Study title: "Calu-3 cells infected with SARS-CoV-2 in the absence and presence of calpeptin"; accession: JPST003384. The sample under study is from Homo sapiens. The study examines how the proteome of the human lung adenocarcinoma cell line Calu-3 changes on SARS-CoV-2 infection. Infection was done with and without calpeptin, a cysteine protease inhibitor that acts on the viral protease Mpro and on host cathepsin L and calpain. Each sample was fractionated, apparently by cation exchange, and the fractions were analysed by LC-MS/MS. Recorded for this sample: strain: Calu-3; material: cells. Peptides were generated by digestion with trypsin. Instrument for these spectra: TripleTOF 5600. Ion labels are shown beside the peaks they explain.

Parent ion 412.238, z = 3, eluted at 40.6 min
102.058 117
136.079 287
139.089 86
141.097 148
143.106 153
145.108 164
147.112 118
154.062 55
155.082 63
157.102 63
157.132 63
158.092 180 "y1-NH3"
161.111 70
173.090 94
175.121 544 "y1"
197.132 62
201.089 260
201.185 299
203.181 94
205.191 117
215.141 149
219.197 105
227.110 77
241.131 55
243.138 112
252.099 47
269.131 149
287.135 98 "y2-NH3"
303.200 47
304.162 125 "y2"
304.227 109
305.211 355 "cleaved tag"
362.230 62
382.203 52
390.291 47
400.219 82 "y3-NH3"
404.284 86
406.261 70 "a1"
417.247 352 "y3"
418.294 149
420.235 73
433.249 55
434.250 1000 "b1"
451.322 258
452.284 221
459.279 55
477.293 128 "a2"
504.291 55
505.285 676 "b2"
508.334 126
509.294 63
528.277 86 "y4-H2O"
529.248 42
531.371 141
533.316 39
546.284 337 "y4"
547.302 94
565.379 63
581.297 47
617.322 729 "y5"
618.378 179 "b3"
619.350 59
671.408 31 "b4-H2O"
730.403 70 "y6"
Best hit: [+304.2054]-EAIAELER
Confidence in the match: very strong
Also possible: n/a
Modifications: an iTRAQ 8-plex tag on the N-terminus
Theoretical neutral mass: 1233.6872 Da
Cleavages seen: 7 of 7
From protein: Plectin (PLEC, Q15149)
Residues: 2587-2594
Species: Homo sapiens
Neutral mass: 1233.692 Da